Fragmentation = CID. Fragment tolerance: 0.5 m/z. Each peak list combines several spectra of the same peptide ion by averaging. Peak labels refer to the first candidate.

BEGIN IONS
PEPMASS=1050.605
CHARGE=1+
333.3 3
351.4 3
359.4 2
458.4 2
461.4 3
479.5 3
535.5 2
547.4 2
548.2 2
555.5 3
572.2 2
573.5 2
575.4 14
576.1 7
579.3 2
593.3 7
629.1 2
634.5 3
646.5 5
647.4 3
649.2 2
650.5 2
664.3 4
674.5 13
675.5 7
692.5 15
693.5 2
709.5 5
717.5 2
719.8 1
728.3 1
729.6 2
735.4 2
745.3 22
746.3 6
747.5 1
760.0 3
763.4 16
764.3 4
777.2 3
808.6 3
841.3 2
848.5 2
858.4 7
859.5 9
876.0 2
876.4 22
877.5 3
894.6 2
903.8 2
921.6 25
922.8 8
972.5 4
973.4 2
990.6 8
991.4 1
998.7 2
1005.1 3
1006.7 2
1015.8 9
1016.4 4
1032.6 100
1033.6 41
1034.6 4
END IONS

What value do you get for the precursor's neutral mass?
M = (m/z − 1.00728) × 1 = 1049.598 Da.

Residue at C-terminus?
R = arginine.

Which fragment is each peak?
921.6 y8, 692.5 b6, 763.4 b7, 876.4 b8, 575.4 b5-H2O, 674.5 b6-H2O, 745.3 b7-H2O, 859.5 b8-NH3, 1032.6 precursor-H2O, 675.5 b6-H2O iso1, 693.5 b6 iso1, 746.3 b7-H2O iso1, 764.3 b7 iso1, 877.5 b8 iso1

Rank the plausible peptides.
#1 ELVHNVALR, 0.99